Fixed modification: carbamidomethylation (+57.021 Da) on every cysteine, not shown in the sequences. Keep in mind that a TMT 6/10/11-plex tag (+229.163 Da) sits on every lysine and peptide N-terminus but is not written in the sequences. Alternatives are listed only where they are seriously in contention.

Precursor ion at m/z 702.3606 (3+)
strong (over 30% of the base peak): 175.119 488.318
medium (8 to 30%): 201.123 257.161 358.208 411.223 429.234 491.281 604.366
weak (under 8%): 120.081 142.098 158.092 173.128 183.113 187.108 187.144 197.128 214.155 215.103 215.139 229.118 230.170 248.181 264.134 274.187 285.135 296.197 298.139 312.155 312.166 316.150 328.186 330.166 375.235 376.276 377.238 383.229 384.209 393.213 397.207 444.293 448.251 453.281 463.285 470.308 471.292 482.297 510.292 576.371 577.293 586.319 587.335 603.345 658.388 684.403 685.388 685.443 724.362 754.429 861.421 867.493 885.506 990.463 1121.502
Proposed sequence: FNLPPSVMEHFETATR
Est. probability: 0.99
Not ruled out: none close
PTMs: only the fixed ones | Theoretical neutral mass: 2104.0615 Da | Error: -0.7 ppm | Matched intensity: 30% | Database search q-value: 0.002 | Precursor neutral mass: 2104.060 Da | Residues whose order the peaks leave open: P4-S6, T13-T15
Assigned peaks: 120.081 (Imm-F) | 158.092 (y(1)-NH3) | 175.119 (y(1)) | 230.170 (intact tag) | 377.238 (b(1)) | 448.251 (y(4)) | 463.285 (a(2)) | 491.281 (b(2)) | 576.371 (a(3)) | 577.293 (y(5)) | 587.335 (b(3)-NH3) | 604.366 (b(3)) | 724.362 (y(6)) | 861.421 (y(7)) | 867.493 (b(6)-H2O) | 885.506 (b(6)) | 990.463 (y(8)) | 1121.502 (y(9))

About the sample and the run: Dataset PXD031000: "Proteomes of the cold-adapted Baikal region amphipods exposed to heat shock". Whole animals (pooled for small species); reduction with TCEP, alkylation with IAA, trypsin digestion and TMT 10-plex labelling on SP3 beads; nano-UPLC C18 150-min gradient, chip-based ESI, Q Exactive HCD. Sample details: organism: Eulimnogammarus cyaneus; material: whole body; mixed conditions: heat shock (24.6 °C, 24 h), control 6 °C before and after exposition, pooled reference. Proteolytic enzyme: trypsin. Acquisition was done on Q Exactive. The software merged each recognised isotope cluster into one peak at charge 1.